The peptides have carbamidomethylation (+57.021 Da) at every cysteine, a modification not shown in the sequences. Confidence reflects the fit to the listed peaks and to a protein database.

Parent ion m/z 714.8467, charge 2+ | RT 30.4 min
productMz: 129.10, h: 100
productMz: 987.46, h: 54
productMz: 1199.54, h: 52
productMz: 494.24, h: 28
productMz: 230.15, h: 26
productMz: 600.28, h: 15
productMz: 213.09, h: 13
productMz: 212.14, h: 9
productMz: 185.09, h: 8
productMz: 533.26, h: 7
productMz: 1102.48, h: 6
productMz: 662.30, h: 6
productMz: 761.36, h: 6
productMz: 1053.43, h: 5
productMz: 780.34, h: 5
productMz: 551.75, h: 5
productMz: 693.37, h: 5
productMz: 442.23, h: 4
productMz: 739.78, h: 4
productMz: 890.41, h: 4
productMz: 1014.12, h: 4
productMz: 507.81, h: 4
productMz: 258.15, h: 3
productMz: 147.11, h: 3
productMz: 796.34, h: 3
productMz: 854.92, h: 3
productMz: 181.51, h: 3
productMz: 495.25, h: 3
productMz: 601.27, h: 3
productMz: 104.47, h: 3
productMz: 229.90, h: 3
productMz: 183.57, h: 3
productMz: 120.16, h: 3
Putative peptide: TKPDPEVEEQEK
Reliability: firm
Molecular formula: C60H97N15O25 | Monoisotopic mass: 1427.6780 Da | Mass error: +0.6 ppm | Explained intensity: 87% | Bonds covered: 8 of 11 | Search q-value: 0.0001 | Taxon: Mus musculus | Order taken from the database: T1-K2, E9-E11
Fragment matches:
ion	m/z
y1-H2O	129.10
y1	147.11
internal PD-CO	185.09
b2-H2O	212.14
internal PD	213.09
b2	230.15
y2-H2O	258.15
b4	442.23
y8²⁺	494.24
y4	533.26
y9²⁺	551.75
y10²⁺	600.28
y5	662.30
y6	761.36
y7	890.41
y8	987.46
y9	1102.48
y10	1199.54

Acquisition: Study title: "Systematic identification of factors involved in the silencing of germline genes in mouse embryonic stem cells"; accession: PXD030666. Material from Mus musculus was analysed. The sample: material: embryonic stem cells; genotype: Usp7 knockout; treatment: anti-USP7 immunoprecipitation; extract: USP7 immunoprecipitate. Protein cleavage by trypsin. The mass spectrometer used for acquisition was Q Exactive Plus.